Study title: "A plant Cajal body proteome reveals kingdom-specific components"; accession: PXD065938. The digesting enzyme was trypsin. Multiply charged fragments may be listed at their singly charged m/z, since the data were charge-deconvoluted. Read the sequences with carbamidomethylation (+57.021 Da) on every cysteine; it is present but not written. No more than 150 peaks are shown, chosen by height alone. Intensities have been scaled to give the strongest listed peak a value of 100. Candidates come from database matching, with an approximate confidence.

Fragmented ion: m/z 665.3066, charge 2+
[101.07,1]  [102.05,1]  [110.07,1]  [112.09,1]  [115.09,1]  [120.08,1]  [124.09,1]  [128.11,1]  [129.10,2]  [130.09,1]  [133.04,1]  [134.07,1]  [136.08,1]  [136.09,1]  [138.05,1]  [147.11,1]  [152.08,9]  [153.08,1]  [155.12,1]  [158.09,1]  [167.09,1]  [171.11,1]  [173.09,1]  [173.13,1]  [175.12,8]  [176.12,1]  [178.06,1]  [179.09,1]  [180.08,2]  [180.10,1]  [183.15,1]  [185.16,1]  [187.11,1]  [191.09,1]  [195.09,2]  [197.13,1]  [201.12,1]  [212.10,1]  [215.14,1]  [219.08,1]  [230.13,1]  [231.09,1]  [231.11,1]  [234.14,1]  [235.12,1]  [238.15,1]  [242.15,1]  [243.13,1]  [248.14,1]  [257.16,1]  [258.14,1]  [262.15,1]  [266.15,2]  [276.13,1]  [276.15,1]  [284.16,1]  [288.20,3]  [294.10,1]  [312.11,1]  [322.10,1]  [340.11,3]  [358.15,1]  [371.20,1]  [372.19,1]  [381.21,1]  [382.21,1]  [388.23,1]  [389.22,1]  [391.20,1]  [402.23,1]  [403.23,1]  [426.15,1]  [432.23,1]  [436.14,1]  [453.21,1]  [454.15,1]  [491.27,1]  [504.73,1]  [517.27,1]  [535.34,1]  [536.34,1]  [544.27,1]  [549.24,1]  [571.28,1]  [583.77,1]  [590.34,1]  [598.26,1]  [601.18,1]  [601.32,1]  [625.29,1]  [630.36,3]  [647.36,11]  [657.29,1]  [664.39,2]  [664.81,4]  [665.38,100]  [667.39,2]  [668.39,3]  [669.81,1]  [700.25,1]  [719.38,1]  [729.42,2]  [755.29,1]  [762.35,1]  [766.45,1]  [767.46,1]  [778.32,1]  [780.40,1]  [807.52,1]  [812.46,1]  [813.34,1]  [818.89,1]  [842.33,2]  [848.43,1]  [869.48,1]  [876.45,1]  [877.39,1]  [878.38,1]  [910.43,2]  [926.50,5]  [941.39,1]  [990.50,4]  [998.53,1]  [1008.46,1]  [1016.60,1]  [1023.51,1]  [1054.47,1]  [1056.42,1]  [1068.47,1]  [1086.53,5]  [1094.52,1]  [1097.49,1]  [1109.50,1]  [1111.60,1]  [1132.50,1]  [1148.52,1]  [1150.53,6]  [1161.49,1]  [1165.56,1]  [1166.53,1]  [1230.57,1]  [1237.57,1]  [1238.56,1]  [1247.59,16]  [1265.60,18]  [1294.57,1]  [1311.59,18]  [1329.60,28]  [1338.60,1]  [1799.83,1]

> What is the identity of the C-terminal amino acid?
Arginine, written R.

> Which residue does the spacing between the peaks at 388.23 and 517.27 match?
The separation is 129.04, consistent with glutamate (E) at residue mass 129.04.

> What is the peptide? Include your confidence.
1) (+42.01)-HCNM(+15.99)VLENVR, 0.90

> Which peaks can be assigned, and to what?
175.12 y1+, 388.23 y3+, 517.27 y4+, 630.36 y5+, 729.42 y6+, 876.45 y7+, 990.50 y8+, 1150.53 y9+, 180.08 b1+, 340.11 b2+, 454.15 b3+, 601.18 b4+, 700.25 b5+, 813.34 b6+, 1056.42 b8+, 158.09 y1-NH3+, 257.16 y2-NH3+, 371.20 y3-NH3+, 812.46 y7-CH4SO+, 926.50 y8-CH4SO+, 1086.53 y9-CH4SO+, 322.10 b2-H2O+, 436.14 b3-H2O+, 878.38 b7-CH4SO+, 152.08 a1+, 312.11 a2+, 426.15 a3+, 1329.60 precursor+, 102.05 imm. E, 110.07 imm. H, 112.09 imm. R-NH3, 133.04 imm. C(cam), 153.08 a1+ isotope, 176.12 y1+ isotope

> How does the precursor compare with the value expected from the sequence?
The m/z should be 665.3055 in theory, so the error is +1.6 ppm.

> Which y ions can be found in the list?
y1, y3, y4, y5, y6, y7, y8 and y9.

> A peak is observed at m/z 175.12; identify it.
The ion y1+ accounts for m/z 175.12: the last residue (R), charge 1+.